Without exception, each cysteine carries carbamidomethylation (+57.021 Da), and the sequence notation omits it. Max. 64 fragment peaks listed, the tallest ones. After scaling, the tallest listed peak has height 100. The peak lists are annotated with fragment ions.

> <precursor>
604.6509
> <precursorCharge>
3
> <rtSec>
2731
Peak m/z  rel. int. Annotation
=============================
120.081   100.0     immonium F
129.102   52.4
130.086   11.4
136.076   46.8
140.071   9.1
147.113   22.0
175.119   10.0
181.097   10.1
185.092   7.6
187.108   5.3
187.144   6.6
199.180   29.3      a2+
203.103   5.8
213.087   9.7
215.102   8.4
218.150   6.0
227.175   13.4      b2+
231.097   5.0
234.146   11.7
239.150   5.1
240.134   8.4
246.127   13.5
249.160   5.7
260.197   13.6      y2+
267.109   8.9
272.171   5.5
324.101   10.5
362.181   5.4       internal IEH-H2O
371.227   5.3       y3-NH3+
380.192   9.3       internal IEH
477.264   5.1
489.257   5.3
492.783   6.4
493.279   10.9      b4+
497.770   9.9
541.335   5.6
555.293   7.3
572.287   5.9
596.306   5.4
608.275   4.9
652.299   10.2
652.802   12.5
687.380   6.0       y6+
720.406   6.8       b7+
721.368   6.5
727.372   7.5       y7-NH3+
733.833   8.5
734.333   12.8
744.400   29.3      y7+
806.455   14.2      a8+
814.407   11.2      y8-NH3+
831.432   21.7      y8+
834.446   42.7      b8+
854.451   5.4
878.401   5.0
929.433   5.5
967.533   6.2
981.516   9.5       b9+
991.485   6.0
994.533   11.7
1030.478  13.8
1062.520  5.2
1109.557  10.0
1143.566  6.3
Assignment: IIEHLGGNFSGGNQQKL
Match probability: 99%
Calculated monoisotopic mass: 1810.9326 Da
Precursor error: -1.0 ppm
Matched intensity: 42%
Backbone bonds with an ion: 8 of 16
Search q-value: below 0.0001
Source protein: ATPase component of uncharacterized ABC-type transporter (Ferpe_0005, H9U9H5)
Position in protein: 413-429
Protein's organism: Fervidobacterium pennivorans
Specificity: one end was not made by the enzyme
Order not shown by the fragments: E3-H4, L5-G7, G12-Q15, K16-L17

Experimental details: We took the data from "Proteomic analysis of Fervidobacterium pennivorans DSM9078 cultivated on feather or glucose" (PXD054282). The sample is from Fervidobacterium pennivorans DSM 9078. Conditions of this sample: strain: DSM 9078; genome: CP003260. The peptides result from digestion with trypsin. The data come from Orbitrap Exploris 480.